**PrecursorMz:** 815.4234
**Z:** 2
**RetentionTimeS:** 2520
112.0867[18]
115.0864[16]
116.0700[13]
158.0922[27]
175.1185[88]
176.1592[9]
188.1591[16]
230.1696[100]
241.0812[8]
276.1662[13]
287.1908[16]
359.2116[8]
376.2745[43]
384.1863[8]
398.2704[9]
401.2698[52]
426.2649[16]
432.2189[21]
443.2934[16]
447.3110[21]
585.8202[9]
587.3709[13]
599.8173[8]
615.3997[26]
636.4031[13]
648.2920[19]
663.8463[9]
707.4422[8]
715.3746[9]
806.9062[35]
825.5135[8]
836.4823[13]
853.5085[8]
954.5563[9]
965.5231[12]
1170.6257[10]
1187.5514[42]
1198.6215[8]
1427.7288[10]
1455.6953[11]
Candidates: {"[+229.1629]-GRPLAEESEQER": 0.99}
Mods: a TMT 6/10/11-plex tag on the N-terminus
Molecular formula: C64[13C]4H113N20[15N]O25
Error: +0.1 ppm
Matched intensity: 62%
Source protein: Solute carrier family 35 member F6 (SLC35F6, Q8N357)
Position in protein: 347-358
Fragment annotation: 112.0867 -> imm R-NH3, 158.0922 -> y1-NH3, 175.1185 -> y1, 230.1696 -> tag ion, 287.1908 -> b1, 426.2649 -> b2-NH3, 432.2189 -> y3, 443.2934 -> b2, 599.8173 -> b9^2, 636.4031 -> b4-NH3, 648.2920 -> y5, 663.8463 -> b10^2, 707.4422 -> b5-NH3, 806.9062 -> precursor-NH3^2, 825.5135 -> a6, 836.4823 -> b6-NH3, 853.5085 -> b6, 965.5231 -> b7-NH3, 1170.6257 -> a9, 1187.5514 -> y10, 1198.6215 -> b9

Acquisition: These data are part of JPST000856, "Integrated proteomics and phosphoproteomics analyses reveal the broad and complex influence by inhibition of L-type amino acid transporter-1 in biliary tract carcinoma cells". Sample from Homo sapiens. Recorded for this sample: strain: KKU-213; material: biliary tract cancer cells; extract: whole proteome. The sample was digested using trypsin. Instrument used: Q Exactive.